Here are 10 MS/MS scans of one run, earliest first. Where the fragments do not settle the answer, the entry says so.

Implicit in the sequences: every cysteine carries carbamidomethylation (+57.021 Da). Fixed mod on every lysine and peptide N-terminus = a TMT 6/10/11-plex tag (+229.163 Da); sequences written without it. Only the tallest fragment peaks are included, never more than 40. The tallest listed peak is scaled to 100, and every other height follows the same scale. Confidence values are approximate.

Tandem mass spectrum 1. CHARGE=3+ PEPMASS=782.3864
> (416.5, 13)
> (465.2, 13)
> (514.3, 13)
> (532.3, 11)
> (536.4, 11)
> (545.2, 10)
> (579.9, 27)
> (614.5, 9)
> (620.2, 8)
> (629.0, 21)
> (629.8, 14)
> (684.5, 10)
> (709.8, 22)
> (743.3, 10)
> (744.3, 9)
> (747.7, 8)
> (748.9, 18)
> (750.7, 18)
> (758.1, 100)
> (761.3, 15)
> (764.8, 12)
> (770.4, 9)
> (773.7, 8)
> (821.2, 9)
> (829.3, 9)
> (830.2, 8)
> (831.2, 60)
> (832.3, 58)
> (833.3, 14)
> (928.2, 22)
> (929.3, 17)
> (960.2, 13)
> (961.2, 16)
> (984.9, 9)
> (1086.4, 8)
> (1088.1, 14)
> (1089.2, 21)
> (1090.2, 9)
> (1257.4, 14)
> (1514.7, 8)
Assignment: N(+0.98)VASGGGGVGDGVQEPTTGNWR
Probability correct: 35%
Alternative assignments: NVASGGGGVGDGVQ(+0.98)EPTTGNWR [30%]; something unlisted [35%]
Peaks accounted for under the best match: 532.3 = y4 | 831.2 = y7 | 960.2 = y8 | 1088.1 = y9 | 465.2 = b9²⁺ | 579.9 = b12²⁺ | 1257.4 = b13 | 629.0 = b13²⁺ | 1086.4 = b21²⁺ | 620.2 = b13-H2O²⁺ | 748.9 = b15-H2O²⁺ | 758.1 = y14²⁺ or b15²⁺

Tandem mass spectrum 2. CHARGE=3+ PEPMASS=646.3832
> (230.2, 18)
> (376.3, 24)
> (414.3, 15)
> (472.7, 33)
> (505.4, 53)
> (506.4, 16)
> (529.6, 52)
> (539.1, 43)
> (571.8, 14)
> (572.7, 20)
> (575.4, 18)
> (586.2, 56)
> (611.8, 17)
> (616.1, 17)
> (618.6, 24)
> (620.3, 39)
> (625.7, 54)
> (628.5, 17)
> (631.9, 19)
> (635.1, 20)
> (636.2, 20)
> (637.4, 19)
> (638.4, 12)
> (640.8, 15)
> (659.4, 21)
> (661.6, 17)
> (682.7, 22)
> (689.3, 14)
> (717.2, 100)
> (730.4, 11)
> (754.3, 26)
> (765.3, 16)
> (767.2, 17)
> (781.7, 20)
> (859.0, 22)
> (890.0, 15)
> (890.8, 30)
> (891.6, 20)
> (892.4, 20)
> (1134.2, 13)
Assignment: QKVENLFN(+0.98)EK
Probability correct: 99%
Peaks accounted for: 376.3 = y1 | 505.4 = y2 | 620.3 = y3 | 767.2 = y4 | 611.8 = y8²⁺ | 472.7 = b4²⁺ | 529.6 = b5²⁺ | 586.2 = b6²⁺ | 659.4 = b7²⁺ | 717.2 = b8²⁺ | 781.7 = b9²⁺ or y9-H2O²⁺ | 506.4 = y2+i

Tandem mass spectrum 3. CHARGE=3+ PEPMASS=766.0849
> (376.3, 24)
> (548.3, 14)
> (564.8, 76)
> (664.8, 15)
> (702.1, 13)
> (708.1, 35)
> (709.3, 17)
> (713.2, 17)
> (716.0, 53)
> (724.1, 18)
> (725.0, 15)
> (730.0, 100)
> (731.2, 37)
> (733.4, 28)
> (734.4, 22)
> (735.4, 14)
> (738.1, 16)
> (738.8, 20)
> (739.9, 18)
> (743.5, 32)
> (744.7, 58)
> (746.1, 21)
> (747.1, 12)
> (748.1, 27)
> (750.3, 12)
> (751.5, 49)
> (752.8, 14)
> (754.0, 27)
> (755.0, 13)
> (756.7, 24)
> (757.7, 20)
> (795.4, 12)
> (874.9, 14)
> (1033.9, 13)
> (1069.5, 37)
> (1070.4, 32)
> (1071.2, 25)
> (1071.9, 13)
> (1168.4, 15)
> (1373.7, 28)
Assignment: SQ(+0.98)SVRPGADVTFICTAK
Probability correct: 85%
Alternative assignments: something unlisted [15%]
Peaks accounted for: 376.3 = y1 | 548.3 = y3 | 708.1 = y4 | 1069.5 = y7 | 1168.4 = y8 | 564.8 = b9²⁺ | 664.8 = b11²⁺ | 738.8 = b12²⁺ | 795.4 = b13²⁺ | 874.9 = b14²⁺ | 709.3 = y4+i

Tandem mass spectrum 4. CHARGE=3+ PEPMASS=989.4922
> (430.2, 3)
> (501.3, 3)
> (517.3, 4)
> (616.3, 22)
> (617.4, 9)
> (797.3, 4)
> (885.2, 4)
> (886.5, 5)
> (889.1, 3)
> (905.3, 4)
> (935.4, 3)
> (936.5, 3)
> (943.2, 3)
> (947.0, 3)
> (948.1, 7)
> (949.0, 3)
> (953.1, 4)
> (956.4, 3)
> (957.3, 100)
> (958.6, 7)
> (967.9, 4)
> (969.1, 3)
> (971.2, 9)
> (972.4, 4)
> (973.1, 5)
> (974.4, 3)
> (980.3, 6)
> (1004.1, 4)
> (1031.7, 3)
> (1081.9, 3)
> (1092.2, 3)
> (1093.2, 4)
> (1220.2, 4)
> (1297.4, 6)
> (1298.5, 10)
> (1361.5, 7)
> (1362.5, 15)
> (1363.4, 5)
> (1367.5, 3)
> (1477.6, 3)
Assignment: GTTATSAQ(+0.98)ANSTPTSVASVVTSAESPASR
Probability correct: 55%
Alternative assignments: GTTATSAQAN(+0.98)STPTSVASVVTSAESPASR [20%]; something unlisted [25%]
Peaks accounted for under the best match: 905.3 = y9 | 1004.1 = y10 | 974.4 = y20²⁺ | 948.1 = b8 | 1220.2 = b11 | 1081.9 = b21²⁺ | 949.0 = b8+i

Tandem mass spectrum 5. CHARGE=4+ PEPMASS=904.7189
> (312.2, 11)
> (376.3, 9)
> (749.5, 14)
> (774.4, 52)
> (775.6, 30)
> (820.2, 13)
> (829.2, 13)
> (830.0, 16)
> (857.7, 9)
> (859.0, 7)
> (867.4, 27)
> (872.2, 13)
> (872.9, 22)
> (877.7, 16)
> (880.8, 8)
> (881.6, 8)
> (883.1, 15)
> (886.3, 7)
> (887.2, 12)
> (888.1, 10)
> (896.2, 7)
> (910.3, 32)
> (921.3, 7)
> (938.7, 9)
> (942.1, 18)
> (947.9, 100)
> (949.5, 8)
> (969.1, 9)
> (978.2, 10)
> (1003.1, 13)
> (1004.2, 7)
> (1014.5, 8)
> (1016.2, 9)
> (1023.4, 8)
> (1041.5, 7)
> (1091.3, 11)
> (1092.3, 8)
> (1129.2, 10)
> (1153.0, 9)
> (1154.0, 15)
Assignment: TGSVTTTYCCNQDHCNKIELPTTVK at M+1
Probability correct: 70%
Alternative assignments: something unlisted [30%]
Peaks accounted for: 376.3 = y1 | 774.4 = y5 | 887.2 = y6 | 949.5 = y12²⁺ | 1014.5 = y21³⁺ | 867.4 = b18³⁺ | 910.3 = b19³⁺ | 947.9 = b20³⁺

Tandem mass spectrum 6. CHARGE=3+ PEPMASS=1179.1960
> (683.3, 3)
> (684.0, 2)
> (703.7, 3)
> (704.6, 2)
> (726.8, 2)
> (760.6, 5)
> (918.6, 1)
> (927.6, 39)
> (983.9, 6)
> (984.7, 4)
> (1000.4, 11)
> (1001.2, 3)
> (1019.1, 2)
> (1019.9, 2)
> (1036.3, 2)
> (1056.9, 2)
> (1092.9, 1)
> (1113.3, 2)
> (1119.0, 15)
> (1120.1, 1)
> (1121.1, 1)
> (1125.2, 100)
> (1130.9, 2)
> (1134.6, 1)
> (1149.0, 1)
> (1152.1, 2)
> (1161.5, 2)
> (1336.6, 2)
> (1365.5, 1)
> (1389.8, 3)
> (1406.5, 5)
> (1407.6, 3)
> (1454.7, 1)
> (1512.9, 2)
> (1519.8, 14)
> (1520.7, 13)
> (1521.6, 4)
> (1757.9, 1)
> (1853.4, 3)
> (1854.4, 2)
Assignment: GNTVCDGSVFTSDLMSDWSISSFSTFTSRD
Probability correct: 60%
Alternative assignments: something unlisted [40%]
Peaks accounted for: 760.6 = y13²⁺ | 1853.4 = y16 | 927.6 = y16²⁺ | 983.9 = y17²⁺ | 1119.0 = b9 | 1120.1 = b9+i | 1854.4 = y16+i

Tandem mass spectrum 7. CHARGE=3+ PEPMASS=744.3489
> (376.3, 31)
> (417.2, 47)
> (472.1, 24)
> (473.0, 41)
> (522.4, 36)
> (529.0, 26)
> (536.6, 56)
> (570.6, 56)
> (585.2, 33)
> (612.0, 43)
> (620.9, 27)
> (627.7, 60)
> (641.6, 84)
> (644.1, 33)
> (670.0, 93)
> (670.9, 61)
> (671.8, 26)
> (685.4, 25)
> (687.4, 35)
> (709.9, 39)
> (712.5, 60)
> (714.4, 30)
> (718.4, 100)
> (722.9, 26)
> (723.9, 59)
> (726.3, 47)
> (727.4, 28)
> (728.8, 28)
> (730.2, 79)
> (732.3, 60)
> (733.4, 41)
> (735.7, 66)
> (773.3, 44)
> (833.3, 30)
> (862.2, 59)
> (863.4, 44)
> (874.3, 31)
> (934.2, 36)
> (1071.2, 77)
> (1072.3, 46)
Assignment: QIFDEYEN(+0.98)ETFLCHR
Probability correct: 65%
Alternative assignments: something unlisted [35%]
Peaks accounted for: 472.1 = y3 | 585.2 = y4 | 732.3 = y5 | 833.3 = y6 | 685.4 = y10²⁺ | 862.2 = b5 | 714.4 = y5-H2O

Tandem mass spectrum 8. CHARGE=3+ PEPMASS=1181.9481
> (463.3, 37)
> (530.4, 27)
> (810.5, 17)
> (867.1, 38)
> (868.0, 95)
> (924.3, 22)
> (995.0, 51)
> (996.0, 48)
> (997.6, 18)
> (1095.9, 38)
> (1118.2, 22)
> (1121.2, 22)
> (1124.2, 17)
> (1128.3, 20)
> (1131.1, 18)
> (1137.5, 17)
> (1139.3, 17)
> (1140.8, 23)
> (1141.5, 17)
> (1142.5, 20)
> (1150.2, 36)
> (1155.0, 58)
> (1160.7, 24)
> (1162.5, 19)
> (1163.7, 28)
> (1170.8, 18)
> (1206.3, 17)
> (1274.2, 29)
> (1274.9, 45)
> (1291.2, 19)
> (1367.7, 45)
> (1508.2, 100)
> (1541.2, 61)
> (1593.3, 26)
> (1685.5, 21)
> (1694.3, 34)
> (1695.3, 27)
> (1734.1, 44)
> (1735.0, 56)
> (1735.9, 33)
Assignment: EYASEGEPLFAGGSAIPKEENLSEDSK at M+2
Probability correct: 35%
Alternative assignments: EYASEGEPLFAGGSAIPKEEN(+0.98)LSEDSK at M+1 [20%]; something unlisted [45%]
Peaks accounted for under the best match: 463.3 = y2 | 1150.2 = y8 | 867.1 = y11²⁺ | 1095.9 = y17²⁺ | 1274.2 = y20²⁺ | 995.0 = b7

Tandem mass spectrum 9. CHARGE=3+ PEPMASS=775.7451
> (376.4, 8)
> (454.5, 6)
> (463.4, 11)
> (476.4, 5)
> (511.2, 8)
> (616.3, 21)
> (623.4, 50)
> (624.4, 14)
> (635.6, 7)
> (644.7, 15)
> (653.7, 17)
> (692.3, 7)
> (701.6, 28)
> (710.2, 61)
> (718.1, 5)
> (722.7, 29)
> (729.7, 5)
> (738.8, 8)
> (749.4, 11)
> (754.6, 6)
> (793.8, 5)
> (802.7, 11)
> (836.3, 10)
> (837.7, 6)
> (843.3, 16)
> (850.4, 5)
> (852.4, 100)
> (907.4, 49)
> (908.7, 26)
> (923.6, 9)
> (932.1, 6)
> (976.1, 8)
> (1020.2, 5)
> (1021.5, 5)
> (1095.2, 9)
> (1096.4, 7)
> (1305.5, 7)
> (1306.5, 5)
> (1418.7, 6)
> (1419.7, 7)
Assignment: VFDGTSSN(+0.98)GPLLGQVCSK
Probability correct: 85%
Alternative assignments: something unlisted [15%]
Peaks accounted for: 376.4 = y1 | 463.4 = y2 | 623.4 = y3 | 850.4 = y5 | 907.4 = y6 | 454.5 = y6²⁺ | 511.2 = y7²⁺ | 616.3 = y9²⁺ | 476.4 = b2 | 749.4 = b5 | 836.3 = b6 | 923.6 = b7 | 1305.5 = b11 | 653.7 = b11²⁺ | 1418.7 = b12 | 710.2 = b12²⁺ | 802.7 = b14²⁺ | 852.4 = b15²⁺ | 932.1 = b16²⁺ | 1021.5 = b8-NH3 | 843.3 = b15-H2O²⁺ | 644.7 = y10²⁺ or b11-H2O²⁺ | 624.4 = y3+i | 1306.5 = b11+i

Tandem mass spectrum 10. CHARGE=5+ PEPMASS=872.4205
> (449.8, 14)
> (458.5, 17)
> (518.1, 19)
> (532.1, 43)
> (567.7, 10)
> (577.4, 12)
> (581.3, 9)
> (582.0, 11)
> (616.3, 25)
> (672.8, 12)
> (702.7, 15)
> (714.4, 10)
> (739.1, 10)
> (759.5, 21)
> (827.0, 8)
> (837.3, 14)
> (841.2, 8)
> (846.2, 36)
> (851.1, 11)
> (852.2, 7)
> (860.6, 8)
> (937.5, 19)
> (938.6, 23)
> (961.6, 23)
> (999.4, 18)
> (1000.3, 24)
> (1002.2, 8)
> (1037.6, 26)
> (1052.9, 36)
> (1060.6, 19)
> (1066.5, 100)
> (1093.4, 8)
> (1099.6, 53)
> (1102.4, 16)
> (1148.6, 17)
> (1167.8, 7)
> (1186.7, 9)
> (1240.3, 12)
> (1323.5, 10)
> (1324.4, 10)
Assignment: EAFHSNFVSLDCDQGSMVTQHGKPMFTQVCVEGR at M+1
Probability correct: 90%
Peaks accounted for: 1323.5 = y11 | 841.2 = y12²⁺ | 1002.2 = y15²⁺ | 1052.9 = y16²⁺ | 1102.4 = y17²⁺ | 1167.8 = y18²⁺ | 827.0 = y20³⁺ | 1066.5 = y26³⁺ | 1099.6 = y27³⁺ | 1148.6 = y28³⁺ | 577.4 = b3 | 714.4 = b4 | 458.5 = b6²⁺ | 532.1 = b7²⁺ | 581.3 = b8²⁺ | 739.1 = b11²⁺ | 860.6 = y13-H2O²⁺ | 1324.4 = y11+i

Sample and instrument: Taxonomy: Homo sapiens. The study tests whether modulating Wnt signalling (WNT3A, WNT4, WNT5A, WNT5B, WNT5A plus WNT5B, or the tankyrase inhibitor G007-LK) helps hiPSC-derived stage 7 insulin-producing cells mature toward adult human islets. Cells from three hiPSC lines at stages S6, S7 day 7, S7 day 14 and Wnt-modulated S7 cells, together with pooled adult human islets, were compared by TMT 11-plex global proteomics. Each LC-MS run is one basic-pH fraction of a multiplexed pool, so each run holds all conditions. Recorded for this sample: run type: fraction series; material: hiPSC-derived pancreatic endocrine cells and adult pancreatic islets (mixed in TMT pool); extract: basic pH reversed-phase peptide fraction. Digestion: trypsin. Spectra were recorded on Orbitrap Fusion using CID fragmentation. MS2 resolution: low (0.5 m/z tolerance).